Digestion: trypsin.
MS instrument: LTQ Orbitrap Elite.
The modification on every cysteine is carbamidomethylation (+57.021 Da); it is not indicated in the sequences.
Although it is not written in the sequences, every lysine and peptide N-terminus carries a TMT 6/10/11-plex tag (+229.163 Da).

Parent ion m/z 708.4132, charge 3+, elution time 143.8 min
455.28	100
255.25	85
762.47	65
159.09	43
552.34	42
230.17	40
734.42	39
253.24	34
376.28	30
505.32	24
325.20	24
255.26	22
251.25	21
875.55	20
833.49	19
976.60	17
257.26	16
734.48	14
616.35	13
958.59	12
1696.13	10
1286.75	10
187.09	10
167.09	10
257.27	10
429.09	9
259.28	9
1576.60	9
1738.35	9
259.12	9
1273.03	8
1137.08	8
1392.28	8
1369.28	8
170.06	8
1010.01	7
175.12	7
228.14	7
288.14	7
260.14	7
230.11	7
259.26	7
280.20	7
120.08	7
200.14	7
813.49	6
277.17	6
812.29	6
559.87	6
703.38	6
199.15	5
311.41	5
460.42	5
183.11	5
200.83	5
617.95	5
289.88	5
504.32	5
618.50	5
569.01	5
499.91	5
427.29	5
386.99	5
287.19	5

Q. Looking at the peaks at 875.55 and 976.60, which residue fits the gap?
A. Observed 101.05, residue mass 101.05, matched to threonine (T).

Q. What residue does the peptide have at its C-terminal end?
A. K, that is, lysine.

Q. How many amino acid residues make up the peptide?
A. The peptide has 15 residues.

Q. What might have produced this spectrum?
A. GPAPPLLTWQVTQEK
ID confidence: high, 99%

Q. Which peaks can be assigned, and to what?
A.
imm. W: 159.09
internal TQ: 230.11
whole tag: 230.17
internal TW-CO: 260.14
b1: 287.19
internal TW: 288.14
y1: 376.28
a3: 427.29
b3: 455.28
y2: 505.32
b4: 552.34
y3-NH3: 616.35
y4: 734.42
a6: 734.48
b6: 762.47
y5: 833.49
b7: 875.55
b8-H2O: 958.59
b8: 976.60

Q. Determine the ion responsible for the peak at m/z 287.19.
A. Assignment for m/z 287.19: b1, i.e. the first residue (G), charge 1+.

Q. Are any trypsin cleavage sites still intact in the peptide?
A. None were missed.